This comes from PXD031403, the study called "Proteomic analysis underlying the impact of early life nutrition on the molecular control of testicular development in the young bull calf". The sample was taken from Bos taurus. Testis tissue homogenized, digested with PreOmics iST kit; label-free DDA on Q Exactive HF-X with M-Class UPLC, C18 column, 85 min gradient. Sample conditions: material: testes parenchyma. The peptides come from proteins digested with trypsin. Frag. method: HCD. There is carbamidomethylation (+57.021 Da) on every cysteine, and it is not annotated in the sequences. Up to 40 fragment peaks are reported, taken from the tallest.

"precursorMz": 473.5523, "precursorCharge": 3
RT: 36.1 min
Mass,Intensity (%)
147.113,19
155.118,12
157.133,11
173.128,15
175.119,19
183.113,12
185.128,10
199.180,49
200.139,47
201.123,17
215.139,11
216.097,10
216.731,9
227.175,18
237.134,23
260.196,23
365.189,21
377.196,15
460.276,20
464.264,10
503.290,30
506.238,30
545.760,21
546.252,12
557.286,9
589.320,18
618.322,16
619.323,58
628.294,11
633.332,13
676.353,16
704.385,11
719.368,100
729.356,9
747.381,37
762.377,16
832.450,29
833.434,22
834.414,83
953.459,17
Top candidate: YGVSHGDAEAAWR (prob. 60%); else another sequence or form (prob. 40%)
Peak identities:
| m/z | ion |
|---|---|
| 175.12 | y1 +R |
| 628.29 | y12^2+ |
Further peaks fit a co-eluting peptide: NIVHNYSEAEIK, charge 3, m/z 472.91; its peaks: y1 147.11, y2 260.20, y4 460.28, b4 464.26, y5 589.32, y6 676.35, y8 953.46